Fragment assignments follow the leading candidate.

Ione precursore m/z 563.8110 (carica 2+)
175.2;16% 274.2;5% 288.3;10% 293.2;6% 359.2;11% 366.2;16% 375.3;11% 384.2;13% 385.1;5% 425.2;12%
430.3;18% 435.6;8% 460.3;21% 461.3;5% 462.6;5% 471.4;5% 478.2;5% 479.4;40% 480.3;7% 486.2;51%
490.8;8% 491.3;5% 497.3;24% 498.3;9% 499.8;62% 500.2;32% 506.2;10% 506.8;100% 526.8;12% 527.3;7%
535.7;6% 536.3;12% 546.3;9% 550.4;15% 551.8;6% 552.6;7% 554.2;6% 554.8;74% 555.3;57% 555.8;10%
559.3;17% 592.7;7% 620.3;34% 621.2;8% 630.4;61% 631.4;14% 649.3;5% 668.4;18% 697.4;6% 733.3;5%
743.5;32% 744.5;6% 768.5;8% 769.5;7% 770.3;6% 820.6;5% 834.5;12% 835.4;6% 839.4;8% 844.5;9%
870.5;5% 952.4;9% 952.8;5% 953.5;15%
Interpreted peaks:
- y1, 175.2
- y2, 288.3
- y3, 359.2
- b5-H2O, 366.2
- b5, 384.2
- y4, 430.3
- b6-H2O, 479.4
- b6, 497.3
- b6 iso1, 498.3
- y10++, 499.8
- b7-H2O, 550.4
- prec-H2O++, 554.8
- y5, 559.3
- y6, 630.4
- y6 iso1, 631.4
- b8, 697.4
- y7, 743.5
- y7 iso1, 744.5
- b9, 768.5
- b10, 839.4
- y8, 844.5
- b11, 952.4
Ranking: {"AGPGTIAEAAIR": "99%"}
Precursor mass error: -6.0 ppm; Bond coverage: 9 of 11; Protein: monogalactosyldiacylglycerol synthase (AB1Y20_018866, A0AB34JPV9); Protein's organism: Prymnesium parvum; Observed mass: 1125.607 Da; Order not fixed by the main ion series: A1-G2, P3-G4

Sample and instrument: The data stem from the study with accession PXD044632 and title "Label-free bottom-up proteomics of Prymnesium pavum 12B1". Sample origin: Prymnesium parvum. The sample: strain: 12B1; material: lyophilized cell pellet; extract: tryptic peptides (urea/SDS lysate). Digestion of the proteins employed trypsin. Measured on Orbitrap Fusion (CID). Fragments were measured at unit resolution, so match them within 0.5 m/z.